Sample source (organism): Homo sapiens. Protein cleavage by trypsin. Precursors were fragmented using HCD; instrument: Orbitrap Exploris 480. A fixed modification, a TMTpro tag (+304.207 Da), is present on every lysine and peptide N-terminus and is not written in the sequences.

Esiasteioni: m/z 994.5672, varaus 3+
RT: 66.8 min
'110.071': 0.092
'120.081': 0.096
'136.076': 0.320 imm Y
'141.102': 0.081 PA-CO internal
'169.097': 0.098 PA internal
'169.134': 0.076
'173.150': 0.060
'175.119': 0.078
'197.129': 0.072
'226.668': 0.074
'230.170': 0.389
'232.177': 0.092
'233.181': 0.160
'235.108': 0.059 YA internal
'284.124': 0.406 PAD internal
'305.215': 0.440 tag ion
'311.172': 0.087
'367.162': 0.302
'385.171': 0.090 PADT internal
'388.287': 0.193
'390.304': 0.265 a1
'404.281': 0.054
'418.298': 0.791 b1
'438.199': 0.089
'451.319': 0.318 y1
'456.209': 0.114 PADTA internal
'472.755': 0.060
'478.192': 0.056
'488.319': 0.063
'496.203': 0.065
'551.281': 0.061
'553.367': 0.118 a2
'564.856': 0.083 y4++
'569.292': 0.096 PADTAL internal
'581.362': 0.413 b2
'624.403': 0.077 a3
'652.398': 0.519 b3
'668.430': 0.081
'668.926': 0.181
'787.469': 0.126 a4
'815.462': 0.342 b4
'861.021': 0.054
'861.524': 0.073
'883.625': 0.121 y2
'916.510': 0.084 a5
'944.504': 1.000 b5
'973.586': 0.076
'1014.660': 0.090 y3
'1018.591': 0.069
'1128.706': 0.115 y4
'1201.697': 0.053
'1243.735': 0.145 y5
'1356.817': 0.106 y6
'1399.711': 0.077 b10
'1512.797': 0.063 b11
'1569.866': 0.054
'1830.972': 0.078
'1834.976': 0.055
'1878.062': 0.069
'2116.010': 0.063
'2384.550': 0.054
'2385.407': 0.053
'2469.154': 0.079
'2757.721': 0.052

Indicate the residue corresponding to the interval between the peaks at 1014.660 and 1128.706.
The gap equals 114.046 and corresponds to asparagine (N), which has a residue mass of 114.043.

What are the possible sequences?
1) LYAYEPADTALLLDNMKK, secure

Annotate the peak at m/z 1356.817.
m/z 1356.817 corresponds to y6, i.e. the last 6 residues (LDNMKK), charge 1+.

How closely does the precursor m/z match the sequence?
From the calculated m/z, 994.5661, an error of +1.1 ppm follows.

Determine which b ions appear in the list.
b1, b2, b3, b4, b5, b10 and b11.